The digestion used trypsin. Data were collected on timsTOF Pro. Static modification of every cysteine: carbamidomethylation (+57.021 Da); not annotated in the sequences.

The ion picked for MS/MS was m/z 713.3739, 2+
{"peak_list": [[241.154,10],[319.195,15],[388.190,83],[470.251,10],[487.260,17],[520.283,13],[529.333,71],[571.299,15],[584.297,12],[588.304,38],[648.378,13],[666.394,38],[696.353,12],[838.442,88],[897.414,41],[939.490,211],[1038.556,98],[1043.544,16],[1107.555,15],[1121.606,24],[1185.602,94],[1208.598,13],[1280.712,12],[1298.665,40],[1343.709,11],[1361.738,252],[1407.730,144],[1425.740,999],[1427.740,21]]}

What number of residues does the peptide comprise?
13 amino acid residues.

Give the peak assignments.
m/z 319.20: y3+
m/z 529.33: y5+
m/z 666.39: y6+
m/z 838.44: y8+
m/z 939.49: y9+
m/z 470.25: y9++
m/z 1038.56: y10+
m/z 1185.60: y11+
m/z 1298.67: y12+
m/z 241.15: b2+
m/z 388.19: b3+
m/z 487.26: b4+
m/z 588.30: b5+
m/z 897.41: b8+
m/z 1107.56: b10+
m/z 1208.60: b11+
m/z 648.38: y6-H2O+
m/z 584.30: y11-H2O++
m/z 696.35: b7-CH4SO+
m/z 1425.74: precursor+

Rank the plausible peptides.
#1 [Formyl]-VIM[Oxidation]VTGDHPITAK	85%